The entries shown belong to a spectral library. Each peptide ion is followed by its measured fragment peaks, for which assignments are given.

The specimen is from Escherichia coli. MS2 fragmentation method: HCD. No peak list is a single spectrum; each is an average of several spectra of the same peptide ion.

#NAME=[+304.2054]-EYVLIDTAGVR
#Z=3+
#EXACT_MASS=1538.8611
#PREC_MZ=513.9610
mass/charge, INTENSITY, label
102.056, 10, immonium E
110.072, 14, 
129.103, 8, int(GV-CO)
136.076, 100, immonium Y
139.087, 6, 
141.103, 7, 
143.101, 8, 
145.100, 11, 
145.110, 5, 
147.109, 9, 
149.117, 6, 
153.109, 14, 
157.098, 11, int(GV)
158.081, 7, 
158.093, 18, y1-NH3
159.092, 7, 
160.088, 8, 
162.093, 14, 
163.098, 17, 
163.111, 5, 
165.118, 8, 
166.102, 43, 
169.134, 8, 
175.120, 48, y1
199.182, 15, 
201.184, 17, 
205.191, 5, 
217.084, 6, int(DT)
219.193, 12, 
223.202, 5, 
226.120, 5, 
235.145, 5, 
246.156, 12, 
249.053, 8, 
257.162, 5, y2-NH3
259.094, 10, 
277.120, 16, 
305.114, 8, 
305.210, 10, tag ion
314.183, 12, y3-NH3
323.222, 8, 
331.209, 15, y3
345.142, 7, int(DTAG)
359.680, 7, 
376.248, 18, 
402.247, 16, y4
418.295, 9, 
434.254, 83, b1
451.317, 14, 
498.572, 7, 
503.295, 50, y5
537.279, 10, 
569.324, 22, a2
596.319, 5, 
597.318, 95, b2
600.310, 8, y6-H2O
601.370, 11, 
618.324, 60, y6
668.392, 13, a3
696.387, 59, b3
723.359, 8, 
731.408, 36, y7
809.468, 15, b4
844.488, 20, y8
Certainty: 0.99

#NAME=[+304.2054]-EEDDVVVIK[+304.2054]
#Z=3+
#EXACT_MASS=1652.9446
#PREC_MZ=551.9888
mass/charge, INTENSITY, label
102.055, 13, immonium E
110.072, 9, 
129.103, 9, 
139.087, 14, 
141.094, 16, 
141.103, 11, 
143.100, 19, 
143.110, 7, 
145.101, 21, 
145.110, 13, 
147.109, 24, 
149.117, 15, 
153.109, 5, 
157.098, 8, 
158.082, 7, 
160.088, 6, 
161.112, 8, 
162.095, 10, 
163.098, 20, 
163.112, 10, 
165.118, 10, 
166.102, 33, 
171.150, 11, 
173.111, 77, 
179.049, 50, 
185.166, 13, 
201.184, 47, 
203.184, 17, 
205.191, 17, 
213.160, 6, 
215.122, 7, 
219.194, 50, 
221.195, 15, 
223.202, 14, 
233.132, 6, 
253.080, 9, 
255.087, 32, 
259.094, 30, 
276.102, 95, 
278.098, 8, 
305.210, 29, tag ion
323.221, 8, 
376.247, 32, 
388.287, 6, 
404.276, 15, 
434.253, 17, b1
451.317, 85, y1
489.334, 31, 
503.345, 7, 
563.297, 7, b2
564.401, 46, y2
588.403, 15, 
663.471, 21, y3
678.325, 11, b3
688.941, 6, 
717.441, 11, 
762.535, 7, y4
793.351, 100, b4
845.497, 13, 
846.484, 5, 
850.528, 9, 
864.424, 7, a5
892.420, 62, b5
991.489, 25, b6
Certainty: 0.99

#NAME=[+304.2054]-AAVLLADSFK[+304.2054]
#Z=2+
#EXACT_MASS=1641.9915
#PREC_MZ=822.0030
mass/charge, INTENSITY, label
101.072, 8, 
104.054, 7, 
110.072, 16, 
129.103, 5, 
136.077, 6, 
139.088, 19, 
141.094, 12, 
141.104, 17, 
143.102, 27, 
143.111, 8, 
145.101, 28, 
145.111, 17, 
147.109, 25, 
149.117, 19, 
157.098, 8, 
159.093, 6, 
159.105, 6, 
161.112, 11, 
163.099, 5, 
163.112, 15, 
165.119, 8, 
166.103, 10, 
188.112, 8, 
201.185, 91, 
203.185, 24, 
205.192, 32, 
219.195, 60, 
221.196, 16, 
223.202, 20, 
233.133, 5, 
242.152, 5, 
251.144, 8, 
304.230, 9, 
305.211, 28, tag ion
323.222, 7, 
348.255, 10, a1
375.247, 5, 
376.250, 100, b1
419.292, 14, a2
420.241, 10, 
446.286, 5, 
447.287, 90, b2
451.319, 45, y1
518.362, 18, a3
546.357, 80, b3
598.391, 10, y2
631.447, 5, a4
640.340, 6, 
659.442, 59, b4
685.422, 33, y3
720.352, 8, 
771.389, 9, 
772.528, 30, b5
800.449, 13, y4
843.565, 14, b6
871.487, 19, y5
884.476, 6, 
958.592, 18, b7
984.572, 15, y6
1045.625, 6, b8
1097.656, 17, y7
1196.724, 8, y8
1267.763, 11, y9
1338.803, 36, 
Certainty: 0.99